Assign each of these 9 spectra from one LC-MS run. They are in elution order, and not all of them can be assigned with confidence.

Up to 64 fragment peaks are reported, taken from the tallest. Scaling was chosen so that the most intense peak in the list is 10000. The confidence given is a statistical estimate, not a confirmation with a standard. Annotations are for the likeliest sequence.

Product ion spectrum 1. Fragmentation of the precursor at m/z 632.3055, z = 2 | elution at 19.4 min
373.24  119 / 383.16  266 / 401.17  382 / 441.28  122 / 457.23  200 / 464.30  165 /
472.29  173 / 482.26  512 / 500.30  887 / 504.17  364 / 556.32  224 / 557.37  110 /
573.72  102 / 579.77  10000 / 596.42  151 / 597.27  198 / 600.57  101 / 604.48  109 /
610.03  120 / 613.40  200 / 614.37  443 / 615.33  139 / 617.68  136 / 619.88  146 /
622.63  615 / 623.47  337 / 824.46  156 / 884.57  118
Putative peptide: unidentified

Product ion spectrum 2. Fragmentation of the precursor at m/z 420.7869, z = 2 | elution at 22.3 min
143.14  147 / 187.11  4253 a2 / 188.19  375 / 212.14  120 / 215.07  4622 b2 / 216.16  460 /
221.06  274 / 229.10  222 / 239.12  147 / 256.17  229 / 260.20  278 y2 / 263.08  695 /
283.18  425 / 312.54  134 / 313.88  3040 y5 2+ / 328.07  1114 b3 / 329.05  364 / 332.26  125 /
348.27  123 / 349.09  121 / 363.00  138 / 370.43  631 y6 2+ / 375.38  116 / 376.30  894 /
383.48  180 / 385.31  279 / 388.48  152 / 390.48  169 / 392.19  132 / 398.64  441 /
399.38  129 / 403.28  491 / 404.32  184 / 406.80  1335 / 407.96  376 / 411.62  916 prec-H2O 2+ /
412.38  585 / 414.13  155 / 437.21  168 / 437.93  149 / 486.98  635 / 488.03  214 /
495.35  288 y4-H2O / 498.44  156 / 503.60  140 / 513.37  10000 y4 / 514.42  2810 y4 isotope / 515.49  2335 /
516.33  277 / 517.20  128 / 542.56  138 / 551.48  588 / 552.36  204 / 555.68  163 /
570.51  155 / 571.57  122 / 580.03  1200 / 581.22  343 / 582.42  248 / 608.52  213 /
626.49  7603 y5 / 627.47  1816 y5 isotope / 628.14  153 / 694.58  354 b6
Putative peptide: TLLPRLK, 70%

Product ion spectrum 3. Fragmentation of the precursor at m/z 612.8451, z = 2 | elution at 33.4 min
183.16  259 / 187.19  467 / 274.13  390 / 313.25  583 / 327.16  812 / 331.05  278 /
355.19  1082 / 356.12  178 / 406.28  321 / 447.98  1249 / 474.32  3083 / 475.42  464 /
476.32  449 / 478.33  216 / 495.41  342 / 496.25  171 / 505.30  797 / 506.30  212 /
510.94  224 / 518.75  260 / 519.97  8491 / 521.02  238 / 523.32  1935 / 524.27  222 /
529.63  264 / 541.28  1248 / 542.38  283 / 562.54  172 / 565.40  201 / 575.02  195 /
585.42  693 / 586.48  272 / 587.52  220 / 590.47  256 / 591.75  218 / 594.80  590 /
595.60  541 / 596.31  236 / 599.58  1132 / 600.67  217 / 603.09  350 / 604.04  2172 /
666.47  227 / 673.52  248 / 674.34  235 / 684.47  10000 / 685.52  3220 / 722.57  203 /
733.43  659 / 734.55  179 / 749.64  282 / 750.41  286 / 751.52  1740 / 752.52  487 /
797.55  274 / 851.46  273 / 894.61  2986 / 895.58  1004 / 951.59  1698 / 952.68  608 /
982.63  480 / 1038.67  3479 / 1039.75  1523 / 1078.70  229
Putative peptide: unknown

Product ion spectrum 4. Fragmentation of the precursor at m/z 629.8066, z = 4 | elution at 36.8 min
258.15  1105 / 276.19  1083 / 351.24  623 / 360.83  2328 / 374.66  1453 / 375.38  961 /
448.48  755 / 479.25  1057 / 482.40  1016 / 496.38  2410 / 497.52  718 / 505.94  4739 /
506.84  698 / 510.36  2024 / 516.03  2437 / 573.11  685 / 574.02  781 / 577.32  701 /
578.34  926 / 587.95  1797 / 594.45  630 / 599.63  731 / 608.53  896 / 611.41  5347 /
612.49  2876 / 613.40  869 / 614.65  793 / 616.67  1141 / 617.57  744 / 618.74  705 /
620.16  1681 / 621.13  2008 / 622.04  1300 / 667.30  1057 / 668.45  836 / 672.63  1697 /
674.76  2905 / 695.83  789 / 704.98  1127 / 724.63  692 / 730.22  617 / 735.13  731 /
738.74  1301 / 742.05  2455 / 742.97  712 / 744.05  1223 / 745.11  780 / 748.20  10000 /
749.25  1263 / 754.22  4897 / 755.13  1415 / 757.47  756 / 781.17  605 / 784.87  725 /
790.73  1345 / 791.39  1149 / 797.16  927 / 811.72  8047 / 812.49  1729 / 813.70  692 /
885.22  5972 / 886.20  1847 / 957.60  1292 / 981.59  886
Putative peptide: unidentified

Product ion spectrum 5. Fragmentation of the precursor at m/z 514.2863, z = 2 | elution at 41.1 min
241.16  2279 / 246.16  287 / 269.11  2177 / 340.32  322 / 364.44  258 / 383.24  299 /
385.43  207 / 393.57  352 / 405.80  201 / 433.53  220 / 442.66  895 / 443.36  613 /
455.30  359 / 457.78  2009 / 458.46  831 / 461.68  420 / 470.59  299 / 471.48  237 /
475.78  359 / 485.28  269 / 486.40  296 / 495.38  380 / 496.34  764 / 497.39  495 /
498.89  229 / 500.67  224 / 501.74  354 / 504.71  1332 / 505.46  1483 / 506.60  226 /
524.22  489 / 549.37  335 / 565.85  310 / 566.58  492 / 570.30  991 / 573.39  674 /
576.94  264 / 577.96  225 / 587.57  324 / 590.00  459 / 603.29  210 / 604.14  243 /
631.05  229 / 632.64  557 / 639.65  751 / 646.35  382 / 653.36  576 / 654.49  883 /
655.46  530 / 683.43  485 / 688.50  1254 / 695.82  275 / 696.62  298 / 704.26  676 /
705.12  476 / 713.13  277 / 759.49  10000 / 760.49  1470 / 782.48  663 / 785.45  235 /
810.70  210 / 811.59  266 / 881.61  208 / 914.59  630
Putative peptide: none found

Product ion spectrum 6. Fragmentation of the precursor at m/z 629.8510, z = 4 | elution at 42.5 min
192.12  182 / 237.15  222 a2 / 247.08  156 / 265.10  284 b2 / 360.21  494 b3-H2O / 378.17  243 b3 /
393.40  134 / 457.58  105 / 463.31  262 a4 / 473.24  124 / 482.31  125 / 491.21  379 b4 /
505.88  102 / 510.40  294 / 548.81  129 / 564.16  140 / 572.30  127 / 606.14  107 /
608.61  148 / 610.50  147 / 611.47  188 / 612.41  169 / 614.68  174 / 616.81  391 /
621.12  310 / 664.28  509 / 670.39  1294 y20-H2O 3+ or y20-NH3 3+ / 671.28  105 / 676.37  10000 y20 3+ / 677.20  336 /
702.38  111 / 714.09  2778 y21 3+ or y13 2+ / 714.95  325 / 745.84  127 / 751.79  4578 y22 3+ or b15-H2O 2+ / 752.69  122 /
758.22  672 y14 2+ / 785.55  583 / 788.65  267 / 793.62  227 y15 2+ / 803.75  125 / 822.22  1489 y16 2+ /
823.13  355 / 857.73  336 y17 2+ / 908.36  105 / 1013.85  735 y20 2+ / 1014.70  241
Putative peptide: YTLLPNTAGASTAEEAVRIARLAK, 99%
Cleavages seen: 7 of 23; Protein: Thiazole synthase (thiG, O31618)

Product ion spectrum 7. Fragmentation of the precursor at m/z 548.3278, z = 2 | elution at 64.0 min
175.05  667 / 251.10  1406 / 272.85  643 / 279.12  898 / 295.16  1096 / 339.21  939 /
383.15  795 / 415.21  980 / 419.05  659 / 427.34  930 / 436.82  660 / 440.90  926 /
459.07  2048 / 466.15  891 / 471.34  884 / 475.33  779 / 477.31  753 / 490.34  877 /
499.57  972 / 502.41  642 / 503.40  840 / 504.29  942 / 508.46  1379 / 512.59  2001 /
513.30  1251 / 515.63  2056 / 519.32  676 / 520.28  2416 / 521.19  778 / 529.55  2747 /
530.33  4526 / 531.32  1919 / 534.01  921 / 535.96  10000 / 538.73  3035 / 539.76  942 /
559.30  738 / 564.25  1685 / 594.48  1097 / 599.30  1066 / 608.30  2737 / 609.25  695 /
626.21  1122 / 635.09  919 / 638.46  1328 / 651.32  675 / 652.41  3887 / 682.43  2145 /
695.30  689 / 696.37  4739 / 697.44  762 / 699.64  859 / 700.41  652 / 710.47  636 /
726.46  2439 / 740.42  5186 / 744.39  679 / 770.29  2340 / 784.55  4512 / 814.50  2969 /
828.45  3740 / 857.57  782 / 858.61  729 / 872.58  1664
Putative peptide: unassigned

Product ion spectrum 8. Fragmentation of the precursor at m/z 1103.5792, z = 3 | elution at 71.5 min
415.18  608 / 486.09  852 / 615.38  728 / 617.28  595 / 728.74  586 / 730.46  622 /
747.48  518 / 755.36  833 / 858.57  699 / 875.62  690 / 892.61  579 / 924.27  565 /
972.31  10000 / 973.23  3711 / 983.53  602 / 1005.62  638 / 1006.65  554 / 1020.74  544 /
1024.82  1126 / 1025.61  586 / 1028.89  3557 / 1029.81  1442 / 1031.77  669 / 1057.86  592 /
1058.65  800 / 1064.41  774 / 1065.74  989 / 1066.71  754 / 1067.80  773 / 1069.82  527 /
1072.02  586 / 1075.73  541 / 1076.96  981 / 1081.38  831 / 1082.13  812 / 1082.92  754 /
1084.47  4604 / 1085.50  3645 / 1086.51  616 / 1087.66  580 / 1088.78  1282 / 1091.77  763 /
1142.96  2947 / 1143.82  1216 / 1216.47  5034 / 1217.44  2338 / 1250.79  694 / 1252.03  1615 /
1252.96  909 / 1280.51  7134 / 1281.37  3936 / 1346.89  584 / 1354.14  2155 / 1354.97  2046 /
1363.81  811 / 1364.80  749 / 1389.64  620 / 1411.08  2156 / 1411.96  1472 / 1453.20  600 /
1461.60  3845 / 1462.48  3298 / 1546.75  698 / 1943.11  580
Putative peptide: no reliable match

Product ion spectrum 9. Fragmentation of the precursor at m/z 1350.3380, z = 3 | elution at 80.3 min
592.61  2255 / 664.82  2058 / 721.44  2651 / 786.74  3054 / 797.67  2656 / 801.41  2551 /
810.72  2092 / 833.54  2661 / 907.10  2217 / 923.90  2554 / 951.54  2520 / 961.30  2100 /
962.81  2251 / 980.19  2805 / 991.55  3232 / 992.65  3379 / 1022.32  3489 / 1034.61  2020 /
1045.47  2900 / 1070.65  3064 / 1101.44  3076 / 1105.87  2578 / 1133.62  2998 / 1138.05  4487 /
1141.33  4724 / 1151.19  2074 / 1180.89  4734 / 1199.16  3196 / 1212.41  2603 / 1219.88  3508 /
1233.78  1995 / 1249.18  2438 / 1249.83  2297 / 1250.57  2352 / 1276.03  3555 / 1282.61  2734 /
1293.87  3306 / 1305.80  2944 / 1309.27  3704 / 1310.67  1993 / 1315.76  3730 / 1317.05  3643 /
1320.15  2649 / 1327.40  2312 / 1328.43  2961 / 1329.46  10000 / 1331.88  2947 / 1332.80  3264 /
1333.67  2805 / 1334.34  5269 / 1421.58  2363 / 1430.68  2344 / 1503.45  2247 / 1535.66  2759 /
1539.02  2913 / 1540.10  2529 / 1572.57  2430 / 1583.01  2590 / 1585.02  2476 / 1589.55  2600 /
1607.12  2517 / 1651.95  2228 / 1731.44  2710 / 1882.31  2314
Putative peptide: no peptide assigned

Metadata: The sample is from Bacillus subtilis subsp. subtilis str. 168. Protease for the digest: trypsin. Acquired with CID fragmentation. Expect fragment mass errors of up to 0.5 m/z.